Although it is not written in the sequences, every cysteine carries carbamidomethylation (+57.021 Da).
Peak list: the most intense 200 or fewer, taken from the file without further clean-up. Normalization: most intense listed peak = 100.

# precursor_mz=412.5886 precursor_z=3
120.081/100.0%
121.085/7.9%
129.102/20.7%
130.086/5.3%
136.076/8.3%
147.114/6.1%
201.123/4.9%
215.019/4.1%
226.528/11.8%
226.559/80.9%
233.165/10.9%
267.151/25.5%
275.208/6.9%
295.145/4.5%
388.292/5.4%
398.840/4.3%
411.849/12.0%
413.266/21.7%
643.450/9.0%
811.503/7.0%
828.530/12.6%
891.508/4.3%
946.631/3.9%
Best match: FFLGQAALLKK
Certainty: secure
Lower-ranked matches: nothing close
PTMs: none; Calculated monoisotopic mass: 1234.7438 Da; Error: +0.2 ppm; Cleavages seen: 6 of 10; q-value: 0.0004
Assigned peaks: 147.114 [y(1)]; 275.208 [y(2)]; 388.292 [y(3)]; 643.450 [y(6)]; 828.530 [y(8)]; 295.145 [b(2)]; 129.102 [y(1)-H2O]; 130.086 [y(1)-NH3]; 811.503 [y(8)-NH3]; 267.151 [a(2)]; 120.081 [F immonium]; 121.085 [F immonium iso1]

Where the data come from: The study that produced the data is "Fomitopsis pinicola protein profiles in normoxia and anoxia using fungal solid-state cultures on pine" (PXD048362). Material from Fomitopsis pinicola was analysed. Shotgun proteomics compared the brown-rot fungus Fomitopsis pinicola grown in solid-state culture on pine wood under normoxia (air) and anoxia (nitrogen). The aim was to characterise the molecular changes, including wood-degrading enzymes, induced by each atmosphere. The peptides come from proteins digested with trypsin. Acquisition instrument: Orbitrap Exploris 480.